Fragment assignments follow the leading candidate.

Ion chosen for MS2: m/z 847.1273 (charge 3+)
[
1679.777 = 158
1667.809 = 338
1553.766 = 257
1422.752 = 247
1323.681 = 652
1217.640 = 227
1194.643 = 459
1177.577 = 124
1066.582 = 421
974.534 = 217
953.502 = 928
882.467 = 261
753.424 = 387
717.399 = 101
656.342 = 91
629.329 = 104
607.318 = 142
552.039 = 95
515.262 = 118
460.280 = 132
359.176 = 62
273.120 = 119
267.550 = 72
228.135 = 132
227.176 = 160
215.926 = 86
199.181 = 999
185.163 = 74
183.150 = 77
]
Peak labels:
460.280 → y4
753.424 → y7
882.467 → y8
953.502 → y9
1066.582 → y10
1194.643 → y11
1323.681 → y12
1422.752 → y13
227.176 → b2
629.329 → b6-NH3
199.181 → a2
228.135 → int(LN)
273.120 → int(GNT)
359.176 → int(LNM)
Proposed sequence: LIGNTFILNMVEQIAEGHVLAEK
Estimated probability: 0.90
Modifications: none | Elemental formula: C114H187N29O34S | Precursor error: +3.3 ppm | Explained intensity: 70% | Backbone bonds with an ion: 9 of 22 | Species: Sordaria macrospora | Observed mass: 2538.360 Da

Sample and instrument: The specimen is from Sordaria macrospora. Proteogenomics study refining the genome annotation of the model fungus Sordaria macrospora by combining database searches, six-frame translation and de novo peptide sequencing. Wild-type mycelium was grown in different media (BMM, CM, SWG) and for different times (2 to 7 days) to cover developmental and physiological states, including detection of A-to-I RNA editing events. Conditions of this sample: strain: R19027 (wild type); genotype: wild type; genome: PRJNA391581; material: mycelium; time: 7 days; medium: BMM liquid medium; method: trypsin digestion, pH 8. The protease here was trypsin.